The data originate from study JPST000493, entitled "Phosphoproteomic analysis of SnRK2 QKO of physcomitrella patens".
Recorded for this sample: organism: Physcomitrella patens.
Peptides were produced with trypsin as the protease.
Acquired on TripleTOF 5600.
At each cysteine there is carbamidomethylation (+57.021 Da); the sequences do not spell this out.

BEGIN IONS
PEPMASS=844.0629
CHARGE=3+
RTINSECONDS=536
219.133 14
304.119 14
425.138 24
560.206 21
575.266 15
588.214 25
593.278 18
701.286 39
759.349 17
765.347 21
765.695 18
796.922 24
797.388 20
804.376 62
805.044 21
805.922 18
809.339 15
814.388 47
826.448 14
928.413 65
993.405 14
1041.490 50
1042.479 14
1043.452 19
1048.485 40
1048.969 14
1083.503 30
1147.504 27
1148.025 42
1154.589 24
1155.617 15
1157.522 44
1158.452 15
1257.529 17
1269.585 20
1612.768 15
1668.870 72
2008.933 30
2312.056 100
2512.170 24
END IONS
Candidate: DGHDYLINLIDSPGHVDFSSEVT, 0.90
Molecular formula: C111H164N28O40
Theoretical neutral mass: 2529.1660 Da
Error: +0.4 ppm
Share of listed intensity explained: 51%
Bonds covered: 10 of 22
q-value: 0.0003
Observed mass: 2529.167 Da
Assigned peaks:
y(2) 219.133
b(4) 425.138
a(5) 560.206
b(5) 588.214
b(6) 701.286
b(7) 814.388
b(8) 928.413
b(9) 1041.490
b(19) 2+ 1048.485
b(20)-NH3 2+ 1083.503
b(21)-H2O 2+ 1147.504
b(21)-NH3 2+ 1148.025
b(10) 1154.589
b(18) 2008.933
b(21) 2312.056